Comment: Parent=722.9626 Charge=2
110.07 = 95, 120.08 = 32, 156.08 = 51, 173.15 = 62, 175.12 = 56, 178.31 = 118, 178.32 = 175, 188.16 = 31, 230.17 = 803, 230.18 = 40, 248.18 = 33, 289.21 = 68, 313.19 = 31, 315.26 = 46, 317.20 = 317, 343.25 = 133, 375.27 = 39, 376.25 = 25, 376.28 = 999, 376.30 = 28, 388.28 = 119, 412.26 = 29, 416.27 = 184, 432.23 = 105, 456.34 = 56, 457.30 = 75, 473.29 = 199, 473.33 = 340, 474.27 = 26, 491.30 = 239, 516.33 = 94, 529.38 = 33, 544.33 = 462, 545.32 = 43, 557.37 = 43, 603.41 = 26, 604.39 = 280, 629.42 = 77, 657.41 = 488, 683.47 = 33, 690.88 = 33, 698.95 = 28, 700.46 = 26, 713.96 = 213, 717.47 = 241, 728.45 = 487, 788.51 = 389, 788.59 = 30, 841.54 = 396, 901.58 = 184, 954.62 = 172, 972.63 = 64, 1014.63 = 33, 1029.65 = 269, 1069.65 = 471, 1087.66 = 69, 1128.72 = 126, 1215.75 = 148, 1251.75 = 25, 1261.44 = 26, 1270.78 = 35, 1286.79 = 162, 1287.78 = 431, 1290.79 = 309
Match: (+229.16)-SVGAIAIIDK(+229.16)
Confidence: 0.99
Competing matches: none
Chemical formula: C60[13C]8H119N13[15N]2O18
Backbone bonds with an ion: 9 of 9
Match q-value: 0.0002
Peak annotations: 230.17 intact tag | 289.21 a1 | 313.19 int GAIA | 317.20 b1 | 376.28 y1 | 388.28 a2 | 416.27 b2 | 473.29 b3 | 491.30 y2 | 516.33 a4 | 544.33 b4 | 604.39 y3 | 629.42 a5 | 657.41 b5 | 700.46 a6 | 713.96 p-H2O 2+ | 717.47 y4 | 728.45 b6 | 788.51 y5 | 841.54 b7 | 901.58 y6 | 954.62 b8 | 972.63 y7 | 1029.65 y8 | 1069.65 b9 | 1128.72 y9

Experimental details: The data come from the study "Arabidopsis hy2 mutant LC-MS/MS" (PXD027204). The analysed material came from Arabidopsis thaliana. Enzyme used for proteolysis: trypsin. The peptide ions were fragmented by HCD; the mass spectrometer was Orbitrap Fusion Lumos.